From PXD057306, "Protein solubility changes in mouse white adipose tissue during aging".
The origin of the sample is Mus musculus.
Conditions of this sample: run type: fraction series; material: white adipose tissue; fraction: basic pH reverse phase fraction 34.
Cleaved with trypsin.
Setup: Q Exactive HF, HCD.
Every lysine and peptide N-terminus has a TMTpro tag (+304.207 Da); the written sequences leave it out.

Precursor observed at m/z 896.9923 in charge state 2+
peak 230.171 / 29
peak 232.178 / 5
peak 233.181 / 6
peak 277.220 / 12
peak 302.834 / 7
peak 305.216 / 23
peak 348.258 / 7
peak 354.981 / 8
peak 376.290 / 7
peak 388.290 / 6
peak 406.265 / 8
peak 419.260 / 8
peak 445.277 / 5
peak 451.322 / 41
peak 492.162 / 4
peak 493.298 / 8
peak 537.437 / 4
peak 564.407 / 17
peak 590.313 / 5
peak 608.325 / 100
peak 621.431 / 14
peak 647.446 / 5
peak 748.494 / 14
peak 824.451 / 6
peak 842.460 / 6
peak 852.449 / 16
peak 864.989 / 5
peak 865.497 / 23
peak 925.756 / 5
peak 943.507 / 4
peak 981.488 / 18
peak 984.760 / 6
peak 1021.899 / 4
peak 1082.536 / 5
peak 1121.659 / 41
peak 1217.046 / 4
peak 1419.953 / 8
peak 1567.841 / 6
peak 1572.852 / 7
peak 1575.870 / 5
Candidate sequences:
1. TSDPFETM[Oxidation]LK - 99%
Modified residues: oxidation on M8
Molecular formula: C67[13C]14H131N13[15N]4O25S
Error: +7.1 ppm
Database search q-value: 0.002
Species: Mus musculus
Matched peaks: 305.216: tag ion | 406.265: b1 | 451.322: y1 | 493.298: b2 | 564.407: y2 | 590.313: b3-H2O | 608.325: b3 | 647.446: y3-CH4SO | 748.494: y4-CH4SO | 824.451: a5 | 852.449: b5 | 864.989: precursor-CH4SO++ | 981.488: b6 | 1082.536: b7 | 1121.659: y7-CH4SO